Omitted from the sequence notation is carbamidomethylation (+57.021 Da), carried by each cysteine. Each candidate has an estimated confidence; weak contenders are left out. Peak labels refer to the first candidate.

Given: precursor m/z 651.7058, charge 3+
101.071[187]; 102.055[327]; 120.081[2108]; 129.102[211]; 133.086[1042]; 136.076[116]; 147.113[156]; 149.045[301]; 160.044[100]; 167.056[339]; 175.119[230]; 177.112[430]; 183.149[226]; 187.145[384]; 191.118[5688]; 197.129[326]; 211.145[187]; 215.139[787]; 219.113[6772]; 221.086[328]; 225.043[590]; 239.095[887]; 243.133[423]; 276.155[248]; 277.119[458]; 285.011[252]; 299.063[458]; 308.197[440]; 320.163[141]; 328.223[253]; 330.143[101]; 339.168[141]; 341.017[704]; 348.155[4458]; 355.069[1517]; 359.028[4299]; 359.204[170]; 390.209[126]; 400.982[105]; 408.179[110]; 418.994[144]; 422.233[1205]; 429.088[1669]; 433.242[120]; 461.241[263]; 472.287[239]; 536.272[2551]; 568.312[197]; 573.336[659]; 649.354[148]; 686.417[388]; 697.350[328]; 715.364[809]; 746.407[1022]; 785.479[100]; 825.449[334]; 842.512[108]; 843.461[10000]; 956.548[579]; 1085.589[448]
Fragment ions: y1 at 175.119, y3 at 359.204, y4 at 472.287, y5 at 573.336, y6 at 686.417, y7 at 785.479, y8 at 842.512, b2 at 215.139, b3 at 328.223, b2-H2O at 197.129, a2 at 187.145, Imm-Q at 101.071
First choice: TLLVQPVADSSGVITLSPR (confidence 90%)
Formula: C86H149N23O28; Error: +0.7 ppm; Explained intensity: 7%; Measured neutral mass: 1952.096 Da; Residues whose order the peaks leave open: T1-L2, V4-S11, S17-P18

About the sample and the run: Proteins were subjected to digestion with trypsin. Mass spectrometer used: Orbitrap Fusion. Multiply charged fragments may be listed at their singly charged m/z, since the data were charge-deconvoluted.